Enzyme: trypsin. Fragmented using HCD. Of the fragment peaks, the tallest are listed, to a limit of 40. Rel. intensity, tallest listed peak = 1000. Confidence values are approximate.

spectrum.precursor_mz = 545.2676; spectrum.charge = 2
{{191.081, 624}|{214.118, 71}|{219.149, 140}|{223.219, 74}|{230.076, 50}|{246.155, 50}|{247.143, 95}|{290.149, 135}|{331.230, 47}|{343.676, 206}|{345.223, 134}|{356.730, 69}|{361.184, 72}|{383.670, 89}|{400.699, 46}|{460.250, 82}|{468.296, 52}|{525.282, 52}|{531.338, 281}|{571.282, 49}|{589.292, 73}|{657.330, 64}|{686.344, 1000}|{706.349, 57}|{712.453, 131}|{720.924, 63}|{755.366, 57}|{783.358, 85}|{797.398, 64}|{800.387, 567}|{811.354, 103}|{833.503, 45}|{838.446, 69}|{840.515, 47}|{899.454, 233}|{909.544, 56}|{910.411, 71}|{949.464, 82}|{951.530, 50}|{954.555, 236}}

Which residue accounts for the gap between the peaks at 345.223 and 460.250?
Gap 115.027: aspartate (D), residue mass 115.027.

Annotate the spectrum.
b1 (191.081), internal VN (214.118), y2 (246.155), b2 (290.149), y6 2+ (343.676), y3 (345.223), y7 2+ (400.699), y4 (460.250), y5-H2O (571.282), y5 (589.292), y6 (686.344), y7-NH3 (783.358), y7 (800.387), y8 (899.454)

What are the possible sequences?
(carb)-FVNPEDVAR
ID confidence: 99%

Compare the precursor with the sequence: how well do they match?
Referenced to the computed m/z of 545.2698, the error is -4.1 ppm.